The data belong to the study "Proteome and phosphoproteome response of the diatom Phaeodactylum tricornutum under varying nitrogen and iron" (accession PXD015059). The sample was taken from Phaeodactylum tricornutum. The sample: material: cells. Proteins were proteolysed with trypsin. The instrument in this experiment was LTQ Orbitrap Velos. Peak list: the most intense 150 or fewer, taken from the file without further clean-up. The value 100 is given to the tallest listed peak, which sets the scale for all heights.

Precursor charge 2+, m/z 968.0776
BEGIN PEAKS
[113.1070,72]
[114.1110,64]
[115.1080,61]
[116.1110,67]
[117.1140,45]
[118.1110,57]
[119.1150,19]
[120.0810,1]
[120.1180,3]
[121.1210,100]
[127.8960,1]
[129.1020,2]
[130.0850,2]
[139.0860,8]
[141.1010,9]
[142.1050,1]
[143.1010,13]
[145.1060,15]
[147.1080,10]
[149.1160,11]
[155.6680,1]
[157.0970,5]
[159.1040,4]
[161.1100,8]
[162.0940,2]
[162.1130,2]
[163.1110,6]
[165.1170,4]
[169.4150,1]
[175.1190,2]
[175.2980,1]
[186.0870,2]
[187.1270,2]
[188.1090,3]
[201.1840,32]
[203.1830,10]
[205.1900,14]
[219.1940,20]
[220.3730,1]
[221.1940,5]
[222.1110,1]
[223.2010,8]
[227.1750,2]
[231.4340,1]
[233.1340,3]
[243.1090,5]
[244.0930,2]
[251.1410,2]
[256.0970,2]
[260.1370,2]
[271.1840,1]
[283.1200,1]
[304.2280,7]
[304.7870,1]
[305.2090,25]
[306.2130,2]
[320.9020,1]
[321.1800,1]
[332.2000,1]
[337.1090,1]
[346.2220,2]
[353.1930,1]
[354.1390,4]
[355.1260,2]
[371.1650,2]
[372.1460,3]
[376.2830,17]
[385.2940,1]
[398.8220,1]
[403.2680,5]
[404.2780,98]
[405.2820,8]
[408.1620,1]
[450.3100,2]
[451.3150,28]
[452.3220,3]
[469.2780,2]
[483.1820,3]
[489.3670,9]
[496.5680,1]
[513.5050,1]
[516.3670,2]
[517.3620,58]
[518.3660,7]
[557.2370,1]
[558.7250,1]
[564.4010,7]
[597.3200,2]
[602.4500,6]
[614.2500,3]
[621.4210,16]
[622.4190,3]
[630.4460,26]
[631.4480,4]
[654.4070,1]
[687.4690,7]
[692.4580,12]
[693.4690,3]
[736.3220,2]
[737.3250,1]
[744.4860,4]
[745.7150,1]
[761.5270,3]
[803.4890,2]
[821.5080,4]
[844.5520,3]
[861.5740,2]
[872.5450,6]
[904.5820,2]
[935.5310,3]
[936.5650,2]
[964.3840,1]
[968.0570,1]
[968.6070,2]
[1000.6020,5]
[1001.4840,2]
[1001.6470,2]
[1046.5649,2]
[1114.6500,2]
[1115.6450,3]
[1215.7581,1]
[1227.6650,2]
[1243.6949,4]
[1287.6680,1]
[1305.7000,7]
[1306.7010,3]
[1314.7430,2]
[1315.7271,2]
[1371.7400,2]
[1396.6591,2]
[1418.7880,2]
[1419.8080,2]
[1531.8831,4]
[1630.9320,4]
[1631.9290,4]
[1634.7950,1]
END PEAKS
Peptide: [iTRAQ8plex]-VLIGGQQNEAGLK[iTRAQ8plex]
Est. probability: 99%
Modifications: an iTRAQ 8-plex tag on the N-terminus and an iTRAQ 8-plex tag on K13
Elemental formula: C71[13C]14H147N23[15N]2O25
Calculated monoisotopic mass: 1934.1410 Da
Mass error: -0.2 ppm
Matched intensity: 74%
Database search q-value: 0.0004
Protein: UDP-glucose 6-dehydrogenase (PTTT1_LOCUS43523, A0A8J9SGH1)
Peak assignments:
ion	m/z
y1	451.3150
y2	564.4010
y3	621.4210
y4	692.4580
y5	821.5080
y6	935.5310
y10	1305.7000
y11	1418.7880
y12	1531.8831
b1	404.2780
b2	517.3620
b3	630.4460
b4	687.4690
b5	744.4860
b6	872.5450
b7	1000.6020
b8	1114.6500
b9	1243.6949
b10	1314.7430
b11	1371.7400
y5-18	803.4890
y7-17	1046.5649
y10-18	1287.6680
a1	376.2830
a2	489.3670
a3	602.4500
a6	844.5520
int. GQ	186.0870
int. LI	227.1750
int. QN	243.1090
int. NE	244.0930
int. QQN	371.1650
intact tag	305.2090
reporter ion	113.1070
reporter ion	114.1110
reporter ion	115.1080
reporter ion	116.1110
reporter ion	117.1140
reporter ion	118.1110
reporter ion	119.1150
reporter ion	120.1180
reporter ion	121.1210
intact tag M+1	306.2130
b1 M+1	405.2820
y1 M+1	452.3220
b2 M+1	518.3660
y3 M+1	622.4190
b3 M+1	631.4480
y10 M+1	1306.7010